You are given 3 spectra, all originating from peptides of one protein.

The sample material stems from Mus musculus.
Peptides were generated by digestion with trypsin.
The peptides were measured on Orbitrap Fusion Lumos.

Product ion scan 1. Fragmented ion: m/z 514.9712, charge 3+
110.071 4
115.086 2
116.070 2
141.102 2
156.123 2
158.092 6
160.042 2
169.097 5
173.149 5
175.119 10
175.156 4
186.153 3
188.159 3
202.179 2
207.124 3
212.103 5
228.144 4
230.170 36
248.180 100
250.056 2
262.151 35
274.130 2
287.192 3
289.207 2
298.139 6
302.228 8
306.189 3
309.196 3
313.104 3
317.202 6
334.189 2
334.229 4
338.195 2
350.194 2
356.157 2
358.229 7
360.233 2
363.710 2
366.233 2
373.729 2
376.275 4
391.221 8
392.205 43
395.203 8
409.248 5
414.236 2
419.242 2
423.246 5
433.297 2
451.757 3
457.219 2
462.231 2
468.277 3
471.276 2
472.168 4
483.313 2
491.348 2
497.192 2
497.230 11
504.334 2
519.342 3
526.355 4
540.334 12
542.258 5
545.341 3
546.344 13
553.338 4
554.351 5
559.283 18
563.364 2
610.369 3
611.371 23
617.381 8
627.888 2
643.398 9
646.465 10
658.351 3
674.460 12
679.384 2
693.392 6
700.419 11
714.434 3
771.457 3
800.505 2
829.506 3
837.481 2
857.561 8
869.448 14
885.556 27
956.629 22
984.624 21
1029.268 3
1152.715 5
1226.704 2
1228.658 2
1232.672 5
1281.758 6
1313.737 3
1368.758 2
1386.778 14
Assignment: (tmt)-SK(tmt)PNVPAESR, very strong
Identified fragments: whole tag = 230.170, y2 = 262.151, b4 = 885.556, a5 = 956.629, b5 = 984.624, y5 = 559.283, y8 = 869.448, b2 = 674.460, a2 = 646.465, y1 = 175.119, a4 = 857.561, y1-17 = 158.092, b1 = 317.202, internal PAE = 298.139, b8 = 1281.758, b7 = 1152.715, y5-17 = 542.258, y6 = 658.351, a1 = 289.207, y4 = 462.231, y9 = 1226.704

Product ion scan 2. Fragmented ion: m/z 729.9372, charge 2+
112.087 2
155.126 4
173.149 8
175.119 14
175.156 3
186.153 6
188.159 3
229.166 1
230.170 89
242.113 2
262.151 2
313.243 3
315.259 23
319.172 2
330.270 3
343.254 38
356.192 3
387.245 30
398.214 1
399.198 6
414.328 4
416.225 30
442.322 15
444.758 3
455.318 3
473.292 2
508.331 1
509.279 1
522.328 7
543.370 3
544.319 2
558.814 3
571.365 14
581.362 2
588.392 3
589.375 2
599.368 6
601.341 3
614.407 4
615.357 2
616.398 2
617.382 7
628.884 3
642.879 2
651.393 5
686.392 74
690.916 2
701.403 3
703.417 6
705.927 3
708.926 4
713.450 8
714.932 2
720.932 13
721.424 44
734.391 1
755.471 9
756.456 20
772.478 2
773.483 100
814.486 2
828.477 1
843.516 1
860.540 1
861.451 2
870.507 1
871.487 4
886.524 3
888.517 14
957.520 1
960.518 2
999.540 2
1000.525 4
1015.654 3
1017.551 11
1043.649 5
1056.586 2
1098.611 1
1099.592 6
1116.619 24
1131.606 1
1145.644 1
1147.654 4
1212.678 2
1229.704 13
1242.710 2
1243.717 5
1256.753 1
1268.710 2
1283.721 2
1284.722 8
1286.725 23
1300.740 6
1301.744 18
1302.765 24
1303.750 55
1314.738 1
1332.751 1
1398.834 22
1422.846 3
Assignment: (tmt)-LVEDK(tmt)PGSR, very strong
Identified fragments: y5 = 773.483, whole tag = 230.170, b4 = 686.392, parent-17^2 = 721.424, b1 = 343.254, y5^2 = 387.245, y4 = 416.225, y8 = 1116.619, a1 = 315.259, y5-17 = 756.456, b2 = 442.322, b3 = 571.365, y1 = 175.119, y6 = 888.517, parent-18^2 = 720.932, y7 = 1017.551, y5-18 = 755.471, b5^2 = 522.328, y4-17 = 399.198, y8-17 = 1099.592, b7^2 = 599.368, b5 = 1043.649, y6-17 = 871.487, a2 = 414.328, y7-17 = 1000.525, internal VEDK(tmt) = 701.403, a3 = 543.370, internal K(tmt)P = 455.318, y6^2 = 444.758, y8^2 = 558.814, a5 = 1015.654, y3 = 319.172, y2 = 262.151, internal DK(tmt) = 473.292, R-17 immonium = 112.087, b8^2 = 642.879, internal PGS = 242.113, y7-18 = 999.540, y6-18 = 870.507, y7^2 = 509.279, y4-18 = 398.214, y8-18 = 1098.611

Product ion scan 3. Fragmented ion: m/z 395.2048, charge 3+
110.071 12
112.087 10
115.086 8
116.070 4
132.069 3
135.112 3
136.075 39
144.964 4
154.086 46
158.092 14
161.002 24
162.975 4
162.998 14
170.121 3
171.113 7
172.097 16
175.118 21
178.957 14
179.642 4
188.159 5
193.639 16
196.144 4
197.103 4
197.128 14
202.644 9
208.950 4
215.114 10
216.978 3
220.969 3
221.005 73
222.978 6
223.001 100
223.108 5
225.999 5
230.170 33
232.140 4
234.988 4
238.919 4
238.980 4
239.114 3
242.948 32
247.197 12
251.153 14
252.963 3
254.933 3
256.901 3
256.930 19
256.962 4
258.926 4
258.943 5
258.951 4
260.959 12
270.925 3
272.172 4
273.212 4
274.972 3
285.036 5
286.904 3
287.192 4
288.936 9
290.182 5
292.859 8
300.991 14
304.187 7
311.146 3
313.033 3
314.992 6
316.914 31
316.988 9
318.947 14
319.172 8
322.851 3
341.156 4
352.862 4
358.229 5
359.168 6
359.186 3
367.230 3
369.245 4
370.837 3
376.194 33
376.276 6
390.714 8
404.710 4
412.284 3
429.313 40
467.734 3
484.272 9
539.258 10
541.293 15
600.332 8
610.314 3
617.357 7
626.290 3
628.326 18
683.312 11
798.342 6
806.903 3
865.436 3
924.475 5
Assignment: (tmt)-RDGSYGSGR, very strong
Identified fragments: Y immonium = 136.075, y4 = 376.194, whole tag = 230.170, y1 = 175.118, b4-17 = 628.326, b1^2 = 193.639, b3-17 = 541.293, b2^2 = 251.153, y1-17 = 158.092, y7 = 683.312, y5 = 539.258, R-17 immonium = 112.087, y2-17 = 215.114, b2-17 = 484.272, y3 = 319.172, y8 = 798.342, y4-17 = 359.168, y2 = 232.140, b5^2 = 404.710, b7-18^2 = 467.734, y6 = 626.290, b6 = 865.436

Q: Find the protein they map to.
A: Serine/arginine-rich splicing factor 4 (Srsf4, Q8VE97).

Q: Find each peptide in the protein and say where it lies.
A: RDGSYGSGR (75-83), LVEDKPGSR (172-180), SKPNVPAESR (445-454).

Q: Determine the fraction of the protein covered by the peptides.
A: Sequence coverage: 28/489 residues, 6%.